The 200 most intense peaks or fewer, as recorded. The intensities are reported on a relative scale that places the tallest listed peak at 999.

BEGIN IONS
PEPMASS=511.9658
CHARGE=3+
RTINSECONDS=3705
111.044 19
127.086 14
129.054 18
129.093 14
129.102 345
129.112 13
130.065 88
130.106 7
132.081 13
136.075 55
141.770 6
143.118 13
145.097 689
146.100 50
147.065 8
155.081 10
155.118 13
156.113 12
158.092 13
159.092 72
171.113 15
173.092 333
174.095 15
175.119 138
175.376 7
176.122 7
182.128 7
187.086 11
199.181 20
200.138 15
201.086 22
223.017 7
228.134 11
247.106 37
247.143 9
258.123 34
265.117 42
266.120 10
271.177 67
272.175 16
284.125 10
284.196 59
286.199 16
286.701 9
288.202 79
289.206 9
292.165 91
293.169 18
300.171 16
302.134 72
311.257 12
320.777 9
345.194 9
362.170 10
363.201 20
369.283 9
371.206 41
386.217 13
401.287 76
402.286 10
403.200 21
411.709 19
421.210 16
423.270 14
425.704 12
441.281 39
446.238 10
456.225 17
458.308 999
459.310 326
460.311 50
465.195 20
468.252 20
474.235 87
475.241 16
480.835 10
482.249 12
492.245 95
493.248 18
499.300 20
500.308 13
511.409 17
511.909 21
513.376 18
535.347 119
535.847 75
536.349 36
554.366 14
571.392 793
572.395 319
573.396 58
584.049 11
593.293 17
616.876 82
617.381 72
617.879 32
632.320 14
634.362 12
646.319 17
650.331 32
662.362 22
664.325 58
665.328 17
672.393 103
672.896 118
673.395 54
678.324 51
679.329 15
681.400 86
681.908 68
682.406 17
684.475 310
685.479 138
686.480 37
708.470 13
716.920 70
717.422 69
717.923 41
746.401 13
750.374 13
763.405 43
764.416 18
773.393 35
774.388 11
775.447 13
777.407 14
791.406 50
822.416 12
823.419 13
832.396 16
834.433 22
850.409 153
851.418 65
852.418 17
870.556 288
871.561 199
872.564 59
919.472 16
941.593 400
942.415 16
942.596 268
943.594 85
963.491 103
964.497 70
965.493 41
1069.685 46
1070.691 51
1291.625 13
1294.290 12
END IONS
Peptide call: TAEYKAWLLGLLR, firm, 99%
Mods: none | Precursor mass error: +2.7 ppm | Share of listed intensity explained: 84% | Backbone bonds with an ion: 12 of 12 | Organism: Homo sapiens | Order taken from the database: none
Matched peaks: 175.119 is y1 | 288.202 is y2 | 401.287 is y3 | 458.308 is y4 | 571.392 is y5 | 286.199 is y5++ | 684.475 is y6 | 870.556 is y7 | 941.593 is y8 | 1069.685 is y9 | 535.347 is y9++ | 616.876 is y10++ | 681.400 is y11++ | 716.920 is y12++ | 173.092 is b2 | 302.134 is b3 | 465.195 is b4 | 593.293 is b5 | 664.325 is b6 | 850.409 is b7 | 425.704 is b7++ | 963.491 is b8 | 482.249 is b8++ | 158.092 is y1-NH3 | 271.177 is y2-NH3 | 441.281 is y4-NH3 | 554.366 is y5-NH3 | 672.393 is y11-H2O++ | 155.081 is b2-H2O | 284.125 is b3-H2O | 646.319 is b6-H2O | 832.396 is b7-H2O | 145.097 is a2 | 822.416 is a7 | 143.118 is int LG-CO | 171.113 is int LG | 200.138 is int KA | 201.086 is int AE | 258.123 is int AW | 272.175 is int WL-CO | 284.196 is int LLG | 292.165 is int YK | 300.171 is int WL | 363.201 is int YKA | 371.206 is int AWL | 386.217 is int KAW | 403.200 is int EYK-H2O | 421.210 is int EYK | 492.245 is int AEYK | 499.300 is int KAWL | 129.112 is imm R | 136.075 is imm Y | 159.092 is imm W | 146.100 is a2 isotope | 174.095 is b2 isotope | 176.122 is y1 isotope | 286.701 is y5++ isotope | 289.206 is y2 isotope | 293.169 is int YK isotope | 459.310 is y4 isotope | 460.311 is y4 2nd isotope | 493.248 is int AEYK isotope | 535.847 is y9++ isotope | 536.349 is y9++ 2nd isotope | 572.395 is y5 isotope | 573.396 is y5 2nd isotope | 617.381 is y10++ isotope | 617.879 is y10++ 2nd isotope | 665.328 is b6 isotope | 672.896 is y11-H2O++ isotope | 673.395 is y11-H2O++ 2nd isotope | 685.479 is y6 isotope | 686.480 is y6 2nd isotope | 717.422 is y12++ isotope | 717.923 is y12++ 2nd isotope | 823.419 is a7 isotope | 851.418 is b7 isotope | 852.418 is b7 2nd isotope | 871.561 is y7 isotope | 872.564 is y7 2nd isotope | 942.596 is y8 isotope | 943.594 is y8 2nd isotope | 964.497 is b8 isotope | 965.493 is b8 2nd isotope | 1070.691 is y9 isotope

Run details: This one is from Homo sapiens. The protease used was trypsin. Fragmentation method: HCD.